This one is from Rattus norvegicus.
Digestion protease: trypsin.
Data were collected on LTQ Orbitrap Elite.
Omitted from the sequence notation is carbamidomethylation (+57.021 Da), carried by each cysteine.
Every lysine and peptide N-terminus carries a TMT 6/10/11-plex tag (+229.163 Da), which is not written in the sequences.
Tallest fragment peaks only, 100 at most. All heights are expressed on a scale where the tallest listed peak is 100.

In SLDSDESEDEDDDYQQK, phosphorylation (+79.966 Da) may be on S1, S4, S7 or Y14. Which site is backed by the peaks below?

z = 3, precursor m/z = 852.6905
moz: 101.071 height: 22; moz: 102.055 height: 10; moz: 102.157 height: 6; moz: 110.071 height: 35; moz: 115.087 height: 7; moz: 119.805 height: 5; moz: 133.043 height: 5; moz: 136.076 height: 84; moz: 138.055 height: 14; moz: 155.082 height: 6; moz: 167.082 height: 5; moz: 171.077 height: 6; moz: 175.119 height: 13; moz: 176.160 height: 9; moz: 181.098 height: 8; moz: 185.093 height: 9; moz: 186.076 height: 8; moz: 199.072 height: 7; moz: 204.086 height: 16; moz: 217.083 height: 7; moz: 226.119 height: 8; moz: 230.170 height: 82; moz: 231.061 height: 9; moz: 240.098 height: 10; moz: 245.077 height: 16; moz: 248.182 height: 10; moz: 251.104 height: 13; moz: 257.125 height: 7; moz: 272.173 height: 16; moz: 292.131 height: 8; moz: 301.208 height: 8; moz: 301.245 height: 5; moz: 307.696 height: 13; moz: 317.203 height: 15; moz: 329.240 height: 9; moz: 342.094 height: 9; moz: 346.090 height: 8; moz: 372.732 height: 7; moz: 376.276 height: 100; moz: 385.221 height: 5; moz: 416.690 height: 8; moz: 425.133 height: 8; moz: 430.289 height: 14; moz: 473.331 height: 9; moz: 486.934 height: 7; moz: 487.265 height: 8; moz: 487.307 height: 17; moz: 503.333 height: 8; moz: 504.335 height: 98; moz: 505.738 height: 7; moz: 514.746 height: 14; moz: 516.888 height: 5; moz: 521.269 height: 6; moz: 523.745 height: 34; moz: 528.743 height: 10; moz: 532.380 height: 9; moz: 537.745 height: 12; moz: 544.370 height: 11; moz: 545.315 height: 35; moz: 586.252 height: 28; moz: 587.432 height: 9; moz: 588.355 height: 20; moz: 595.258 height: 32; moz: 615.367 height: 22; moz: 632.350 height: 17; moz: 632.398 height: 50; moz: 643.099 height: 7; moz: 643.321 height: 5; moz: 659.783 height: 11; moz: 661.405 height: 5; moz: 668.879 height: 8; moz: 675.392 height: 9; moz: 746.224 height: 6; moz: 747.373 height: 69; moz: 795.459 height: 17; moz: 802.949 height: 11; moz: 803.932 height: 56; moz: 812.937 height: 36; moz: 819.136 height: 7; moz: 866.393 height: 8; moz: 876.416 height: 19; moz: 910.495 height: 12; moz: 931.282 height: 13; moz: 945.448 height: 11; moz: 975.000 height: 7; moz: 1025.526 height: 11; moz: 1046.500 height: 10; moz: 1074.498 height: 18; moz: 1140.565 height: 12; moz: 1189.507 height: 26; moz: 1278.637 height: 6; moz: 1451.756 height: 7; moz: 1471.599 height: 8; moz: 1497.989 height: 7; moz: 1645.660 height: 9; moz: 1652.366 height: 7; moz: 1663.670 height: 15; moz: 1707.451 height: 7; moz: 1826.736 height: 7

Localized to S7: SLDSDES[+79.9663]EDEDDDYQQK. The modification must be on S7, not on S4, to fit b4 at 632.350, b5 at 747.373 and b6 at 876.416. b3 at 545.315, b5 at 747.373 and b6 at 876.416: consistent with S7, not with S1. Modification at S7 explains y4 at 795.459, y5 at 910.495 and y6 at 1025.526; modification at Y14 does not.

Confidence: 99%
Annotated peaks:
101.071  imm. Q
102.055  imm. E
136.076  imm. Y
230.170  whole tag
317.203  b1
346.090  internal DDD
376.276  y1
430.289  b2
487.307  y2-NH3
504.335  y2
545.315  b3
615.367  y3-NH3
632.350  b4
632.398  y3
747.373  b5
795.459  y4
876.416  b6
910.495  y5
945.448  b7-H3PO4
1025.526  y6
1074.498  b8-H3PO4
1189.507  b9-H3PO4
1826.736  y13-H3PO4